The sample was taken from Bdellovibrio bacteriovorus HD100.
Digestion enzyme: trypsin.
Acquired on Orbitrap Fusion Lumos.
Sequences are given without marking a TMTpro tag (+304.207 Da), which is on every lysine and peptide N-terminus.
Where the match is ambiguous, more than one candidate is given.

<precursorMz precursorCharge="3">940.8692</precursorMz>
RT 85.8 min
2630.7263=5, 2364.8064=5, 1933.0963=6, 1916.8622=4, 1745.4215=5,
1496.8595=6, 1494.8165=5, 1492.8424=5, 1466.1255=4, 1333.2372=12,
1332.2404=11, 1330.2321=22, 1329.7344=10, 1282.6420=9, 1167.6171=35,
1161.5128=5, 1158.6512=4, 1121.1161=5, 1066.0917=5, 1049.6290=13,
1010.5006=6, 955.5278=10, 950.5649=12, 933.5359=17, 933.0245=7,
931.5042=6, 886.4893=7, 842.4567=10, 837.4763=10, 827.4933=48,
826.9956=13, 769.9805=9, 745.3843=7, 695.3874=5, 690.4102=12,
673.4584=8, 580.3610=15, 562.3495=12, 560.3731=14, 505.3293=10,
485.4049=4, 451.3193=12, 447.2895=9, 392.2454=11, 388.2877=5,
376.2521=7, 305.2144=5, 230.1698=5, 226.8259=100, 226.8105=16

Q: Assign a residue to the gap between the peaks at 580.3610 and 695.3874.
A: Subtraction gives 115.0264, which matches the residue mass of aspartate (D) (115.0269).

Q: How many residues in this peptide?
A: It contains 17 residues.

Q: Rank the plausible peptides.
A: SIGQFLVGKDPDIFDEK
Confidence: 0.99

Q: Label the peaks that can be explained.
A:
b10^2: 827.4933
y7: 1167.6171
b12^2: 933.5359
y2: 580.3610
b7: 1049.6290
b4: 690.4102
b3: 562.3495
y1: 451.3193
b6: 950.5649
b1: 392.2454
y4: 842.4567
b2: 505.3293
b5: 837.4763
b9^2: 769.9805
y8: 1282.6420
y10^2: 886.4893
y13^2: 1066.0917
y3: 695.3874
b15^2: 1121.1161
cleaved tag: 305.2144

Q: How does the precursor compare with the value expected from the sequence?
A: The m/z calculates to 940.8703, so the error is -1.2 ppm.